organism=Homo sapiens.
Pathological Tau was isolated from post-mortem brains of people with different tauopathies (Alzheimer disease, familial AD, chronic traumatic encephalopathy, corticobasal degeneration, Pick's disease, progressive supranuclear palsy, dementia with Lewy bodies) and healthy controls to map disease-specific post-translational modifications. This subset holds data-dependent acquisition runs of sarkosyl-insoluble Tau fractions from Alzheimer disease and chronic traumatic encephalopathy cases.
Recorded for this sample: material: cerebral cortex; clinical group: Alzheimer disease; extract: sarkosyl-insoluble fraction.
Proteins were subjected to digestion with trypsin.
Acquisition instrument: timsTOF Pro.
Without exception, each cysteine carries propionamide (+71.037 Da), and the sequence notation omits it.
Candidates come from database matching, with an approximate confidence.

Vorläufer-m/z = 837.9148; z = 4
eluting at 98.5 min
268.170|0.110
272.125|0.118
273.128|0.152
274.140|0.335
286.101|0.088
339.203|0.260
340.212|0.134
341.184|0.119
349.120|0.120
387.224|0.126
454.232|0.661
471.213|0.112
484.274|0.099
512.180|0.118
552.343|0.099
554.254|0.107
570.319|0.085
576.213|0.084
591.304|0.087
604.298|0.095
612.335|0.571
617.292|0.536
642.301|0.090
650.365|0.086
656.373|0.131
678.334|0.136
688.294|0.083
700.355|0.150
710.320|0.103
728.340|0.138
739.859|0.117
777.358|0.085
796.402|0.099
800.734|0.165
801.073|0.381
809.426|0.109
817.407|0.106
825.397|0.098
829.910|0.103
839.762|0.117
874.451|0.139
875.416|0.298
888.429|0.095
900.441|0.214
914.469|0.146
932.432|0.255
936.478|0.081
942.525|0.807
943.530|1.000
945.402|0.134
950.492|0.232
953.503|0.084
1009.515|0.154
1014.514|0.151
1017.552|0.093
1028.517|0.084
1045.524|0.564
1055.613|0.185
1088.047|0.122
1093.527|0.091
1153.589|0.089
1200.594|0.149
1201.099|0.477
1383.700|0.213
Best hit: SGTICSSELPGAFEAAGFHLNEHLYNMIIR
Confidence: 0.60
Fragment matches:
341.184,b4-H2O+
800.734,y21+++
801.073,y21+++ isotope
809.426,y6+
914.469,y15++
1014.514,y17++
1088.047,y18++
1200.594,y21++